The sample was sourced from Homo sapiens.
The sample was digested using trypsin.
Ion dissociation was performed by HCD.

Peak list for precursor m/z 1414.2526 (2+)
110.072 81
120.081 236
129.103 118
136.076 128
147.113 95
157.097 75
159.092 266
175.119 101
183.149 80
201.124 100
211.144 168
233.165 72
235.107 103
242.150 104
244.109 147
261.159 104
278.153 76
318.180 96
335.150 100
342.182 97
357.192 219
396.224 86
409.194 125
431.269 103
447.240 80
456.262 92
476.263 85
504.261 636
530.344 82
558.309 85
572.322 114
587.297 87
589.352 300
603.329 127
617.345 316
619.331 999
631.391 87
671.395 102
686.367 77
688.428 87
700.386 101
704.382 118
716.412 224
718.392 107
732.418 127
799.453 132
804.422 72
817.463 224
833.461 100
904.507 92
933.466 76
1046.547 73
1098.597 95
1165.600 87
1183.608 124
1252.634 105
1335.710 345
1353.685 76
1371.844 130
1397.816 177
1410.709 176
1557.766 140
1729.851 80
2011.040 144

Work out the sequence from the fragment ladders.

The precursor has m/z 1414.2526 and charge 2+, which gives a neutral mass of 2826.491 Da.

y-ion ladder, read starting at the C-terminus, from H2O plus a proton (19.018):
y1 147.113: +128.095 = K
y2 278.153: +131.040 = M
y3 409.194: +131.041 = M
y5 619.331: +210.137 = tentatively L/I + P, order unknown
y6 732.418: +113.087 = L/I
y7 833.461: +101.043 = T
y8 904.507: +71.046 = A
y ion 1165.600: +261.093 = tentatively C(+57.02) + T, or F + N, or M(+15.99) + N, order unknown
y ion 1252.634: +87.034 = S
y ion 1353.685: +101.051 = T
y ion 1410.709: +57.024 = G
y ion 1557.766: +147.057 = F
y ion 1729.851: +172.085 = tentatively A + T, order unknown
y ion 2011.040: +281.189 = a gap (residues unknown)
MH+ exceeds the last y ion by 816.46, corresponding to a gap (residues unknown)

b ladder (N-terminus first), start = proton (1.007):
b2 261.159: +260.152 = tentatively F + L/I, order unknown
b3 447.240: +186.081 = W
b4 504.261: +57.021 = G
b5 617.345: +113.084 = L/I
b6 716.412: +99.067 = V
b7 817.463: +101.051 = T

From these steps alone: [gap 260.152]WGLVT[gap 281.189][gap 172.085]FGTS[gap 261.093]ATL[gap 210.137]MMK. Leu and Ile weigh the same, so both are written L.

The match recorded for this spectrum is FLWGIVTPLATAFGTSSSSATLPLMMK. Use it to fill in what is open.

FL accounts for the 260.152 gap (calc. 260.152).
PLA accounts for the 281.189 gap (calc. 281.174).
TA accounts for the 172.085 gap (calc. 172.085).
SSS accounts for the 261.093 gap (calc. 261.096).
PL accounts for the 210.137 gap (calc. 210.137).
Total: 2826.470 Da calculated, 2826.491 Da from the precursor.

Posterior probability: 0.99
What each peak is: 147.113 y1 | 278.153 y2 | 409.194 y3 | 619.331 y5 | 732.418 y6 | 833.461 y7 | 904.507 y8 | 1165.600 y11 | 1252.634 y12 | 1353.685 y13 | 1410.709 y14 | 1557.766 y15 | 1729.851 y17 | 2011.040 y20 | 261.159 b2 | 447.240 b3 | 504.261 b4 | 617.345 b5 | 716.412 b6 | 817.463 b7 | 129.103 y1-H2O | 799.453 b7-H2O | 233.165 a2 | 476.263 a4 | 589.352 a5 | 183.149 int. PL-CO | 201.124 int. VT | 211.144 int. PL | 244.109 int. WG | 342.182 int. PLM | 357.192 int. LWG | 456.262 int. WGIV | 120.081 immonium F | 159.092 immonium W